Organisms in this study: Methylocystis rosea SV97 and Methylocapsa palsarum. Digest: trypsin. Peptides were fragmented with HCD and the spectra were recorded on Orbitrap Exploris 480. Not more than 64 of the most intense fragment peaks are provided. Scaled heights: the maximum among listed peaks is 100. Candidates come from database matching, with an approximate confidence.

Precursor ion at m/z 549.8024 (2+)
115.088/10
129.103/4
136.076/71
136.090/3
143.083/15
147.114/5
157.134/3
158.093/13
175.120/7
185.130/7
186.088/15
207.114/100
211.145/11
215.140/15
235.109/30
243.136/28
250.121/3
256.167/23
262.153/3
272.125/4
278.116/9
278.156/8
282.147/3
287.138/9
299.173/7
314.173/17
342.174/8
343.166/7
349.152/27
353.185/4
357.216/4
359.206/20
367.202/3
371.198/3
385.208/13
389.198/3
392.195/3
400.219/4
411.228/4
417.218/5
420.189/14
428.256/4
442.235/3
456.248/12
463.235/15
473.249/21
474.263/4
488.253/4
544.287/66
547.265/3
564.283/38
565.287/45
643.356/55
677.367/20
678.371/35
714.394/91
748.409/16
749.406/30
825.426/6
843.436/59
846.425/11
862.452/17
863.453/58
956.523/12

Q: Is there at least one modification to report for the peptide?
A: Nope.

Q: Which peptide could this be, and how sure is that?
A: AALEAVANPSR
Probability correct: 0.99

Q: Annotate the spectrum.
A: 115.09 is a2 | 143.08 is b2 | 158.09 is y1-NH3 | 175.12 is y1 | 256.17 is b3 | 262.15 is y2 | 314.17 is ALE internal | 357.22 is a4 | 359.21 is y3 | 367.20 is b4-H2O | 385.21 is b4 | 428.26 is a5 | 456.25 is b5 | 473.25 is y4 | 544.29 is y5 | 643.36 is y6 | 714.39 is y7 | 825.43 is y8-H2O | 843.44 is y8 | 956.52 is y9

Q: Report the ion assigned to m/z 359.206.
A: For m/z 359.206, the assignment is y3: the last 3 residues (PSR), charge 1+.

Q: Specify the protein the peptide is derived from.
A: Endolytic murein transglycosylase (mltG, A0A1I3WQN0, Methylocapsa palsarum), residues 334 to 344.

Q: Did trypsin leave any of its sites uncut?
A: No, none.

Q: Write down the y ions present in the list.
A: y1, y2, y3, y4, y5, y6, y7, y8 and y9.